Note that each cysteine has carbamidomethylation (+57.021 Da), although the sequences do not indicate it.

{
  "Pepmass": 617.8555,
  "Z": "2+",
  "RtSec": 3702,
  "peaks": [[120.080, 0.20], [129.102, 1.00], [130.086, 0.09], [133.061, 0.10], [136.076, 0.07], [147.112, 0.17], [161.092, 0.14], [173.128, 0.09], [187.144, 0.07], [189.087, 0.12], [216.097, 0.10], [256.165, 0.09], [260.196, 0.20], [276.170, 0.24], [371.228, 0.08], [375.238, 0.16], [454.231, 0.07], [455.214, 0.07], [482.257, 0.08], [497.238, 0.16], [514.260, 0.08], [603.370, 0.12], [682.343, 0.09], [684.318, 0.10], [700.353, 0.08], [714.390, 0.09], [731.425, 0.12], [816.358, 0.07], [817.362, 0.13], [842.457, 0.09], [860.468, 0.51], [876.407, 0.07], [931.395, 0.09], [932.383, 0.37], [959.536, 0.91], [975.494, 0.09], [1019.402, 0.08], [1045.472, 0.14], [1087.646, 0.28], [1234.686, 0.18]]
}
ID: FKVEQTLELK (prob. 99%)
Modified residues: none
Formula: C57H95N13O17
Calculated monoisotopic mass: 1233.6969 Da
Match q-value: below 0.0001
Precursor neutral mass: 1233.696 Da
Identified fragments: imm. F (120.080); y(1)-H2O (129.102); y(1)-NH3 (130.086); y(1) (147.112); y(2) (260.196); b(2) (276.170); y(3)-H2O (371.228); b(3) (375.238); y(5) (603.370); y(6) (731.425); y(7)-H2O (842.457); y(7) (860.468); y(8) (959.536)

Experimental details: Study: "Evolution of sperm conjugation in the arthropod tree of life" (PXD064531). Spermatostyles microdissected from seminal vesicles, sperm removed, solubilised in Laemmli buffer, separated by SDS-PAGE into 4 slices, in-gel trypsin digestion; nanoLC C18 90 min gradient on Orbitrap Fusion Lumos, data-dependent top-20 CID MS/MS. Sample details: organism: Cuerna striata; material: spermatostyles (pooled from several males); extract: SDS-PAGE gel slice, in-gel tryptic digest; fraction: gel slice 3. The digestion used trypsin. The measurements were made on Orbitrap Fusion Lumos.